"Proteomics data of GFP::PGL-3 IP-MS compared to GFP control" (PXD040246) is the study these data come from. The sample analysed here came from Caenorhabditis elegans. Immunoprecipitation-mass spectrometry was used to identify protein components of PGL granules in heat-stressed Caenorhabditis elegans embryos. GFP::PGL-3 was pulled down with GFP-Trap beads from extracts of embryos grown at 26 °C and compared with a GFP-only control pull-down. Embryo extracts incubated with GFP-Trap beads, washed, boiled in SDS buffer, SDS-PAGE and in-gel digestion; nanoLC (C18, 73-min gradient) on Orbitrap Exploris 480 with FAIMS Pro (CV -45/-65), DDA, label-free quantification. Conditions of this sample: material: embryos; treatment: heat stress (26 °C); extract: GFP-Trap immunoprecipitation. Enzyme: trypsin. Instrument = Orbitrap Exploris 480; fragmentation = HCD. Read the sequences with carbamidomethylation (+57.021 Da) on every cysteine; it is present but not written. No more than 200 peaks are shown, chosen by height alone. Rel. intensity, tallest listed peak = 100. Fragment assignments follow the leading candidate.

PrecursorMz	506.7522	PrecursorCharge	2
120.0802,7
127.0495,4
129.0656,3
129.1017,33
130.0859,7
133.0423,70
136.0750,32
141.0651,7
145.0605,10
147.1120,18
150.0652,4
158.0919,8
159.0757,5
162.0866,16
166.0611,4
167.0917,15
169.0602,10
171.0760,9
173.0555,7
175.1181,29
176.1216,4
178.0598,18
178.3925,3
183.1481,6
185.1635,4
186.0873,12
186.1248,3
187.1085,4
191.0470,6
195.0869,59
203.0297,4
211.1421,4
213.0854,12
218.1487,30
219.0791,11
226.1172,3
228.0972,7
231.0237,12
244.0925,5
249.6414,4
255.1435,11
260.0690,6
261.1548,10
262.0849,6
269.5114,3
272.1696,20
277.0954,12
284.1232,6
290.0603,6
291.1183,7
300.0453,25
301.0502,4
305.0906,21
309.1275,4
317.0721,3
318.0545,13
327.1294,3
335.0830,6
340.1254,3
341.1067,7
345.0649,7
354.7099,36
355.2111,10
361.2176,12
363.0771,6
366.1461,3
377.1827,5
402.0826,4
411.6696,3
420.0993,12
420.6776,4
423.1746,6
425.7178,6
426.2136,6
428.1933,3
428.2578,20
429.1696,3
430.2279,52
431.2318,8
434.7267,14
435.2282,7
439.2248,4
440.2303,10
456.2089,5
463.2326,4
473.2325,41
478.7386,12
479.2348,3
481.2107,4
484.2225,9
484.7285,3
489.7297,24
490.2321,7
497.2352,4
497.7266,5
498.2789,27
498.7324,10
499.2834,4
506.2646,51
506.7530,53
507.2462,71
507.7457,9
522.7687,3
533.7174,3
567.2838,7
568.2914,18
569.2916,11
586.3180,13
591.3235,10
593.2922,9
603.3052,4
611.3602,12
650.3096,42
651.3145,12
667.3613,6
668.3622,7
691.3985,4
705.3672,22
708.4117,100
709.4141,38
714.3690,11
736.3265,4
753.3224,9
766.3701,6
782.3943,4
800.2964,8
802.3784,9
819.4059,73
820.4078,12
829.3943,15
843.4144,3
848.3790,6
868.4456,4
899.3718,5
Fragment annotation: 708.4117 y6, 133.0423 imm C(cam), 506.7530 parent++, 709.4141 y6 M+1, 354.7099 y6++, 175.1181 y1, 498.2789 y4, 305.0906 b3, 434.7267 y7++, 611.3602 y5, 277.0954 a3, 361.2176 y3, 355.2111 y6++ M+1, 145.0605 b2, 158.0919 y1-NH3, 435.2282 y7++ M+1, 426.2136 y7-NH3++, 425.7178 y7-H2O++, 463.2326 y8++, 249.6414 y4++, 127.0495 b2-H2O, 176.1216 y1 M+1, 499.2834 y4 M+1, 868.4456 y7, 428.1933 internal GCPL
Putative peptide: SGCPLHSVR (99%)
Share of listed intensity explained: 28%; Backbone bonds with an ion: 7 of 8; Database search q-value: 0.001